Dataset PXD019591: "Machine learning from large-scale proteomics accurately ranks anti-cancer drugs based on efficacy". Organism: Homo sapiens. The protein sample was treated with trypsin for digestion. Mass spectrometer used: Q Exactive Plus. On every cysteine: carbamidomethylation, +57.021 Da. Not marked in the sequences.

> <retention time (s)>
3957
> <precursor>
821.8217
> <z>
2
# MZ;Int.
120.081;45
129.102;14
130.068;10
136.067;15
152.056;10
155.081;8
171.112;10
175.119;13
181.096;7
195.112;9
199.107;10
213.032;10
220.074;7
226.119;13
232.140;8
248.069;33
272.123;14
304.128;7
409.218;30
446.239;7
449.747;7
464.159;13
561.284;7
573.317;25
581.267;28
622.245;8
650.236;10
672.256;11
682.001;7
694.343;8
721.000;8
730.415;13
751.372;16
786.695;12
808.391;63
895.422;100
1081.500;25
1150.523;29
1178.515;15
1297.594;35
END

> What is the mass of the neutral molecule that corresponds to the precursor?
The value is 1641.629 Da, the product of (m/z − 1.00728) and 2.

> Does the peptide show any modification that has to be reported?
Yes. Reportable: phosphorylation on S4.

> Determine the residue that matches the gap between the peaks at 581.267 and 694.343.
A gap of 113.076 fits leucine or isoleucine (L/I), residue mass 113.084.

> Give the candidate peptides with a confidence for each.
1) SCFS(+79.97)WSGGLGDFSR - firm, 99%

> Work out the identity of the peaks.
mz,ion
120.081,immonium F
171.112,GL internal
175.119,y(1)
220.074,a(2)
248.069,b(2)
409.218,y(3)
464.159,b(4)-H3PO4
581.267,y(5)
650.236,b(5)-H3PO4
694.343,y(6)
751.372,y(7)
808.391,y(8)
895.422,y(9)
1081.500,y(10)
1150.523,y(11)-H3PO4
1297.594,y(12)-H3PO4

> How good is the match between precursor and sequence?
Theory gives m/z 821.8214; the error is then +0.3 ppm.

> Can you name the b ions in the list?
b2.

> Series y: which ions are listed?
y1, y3, y5, y6, y7, y8, y9 and y10.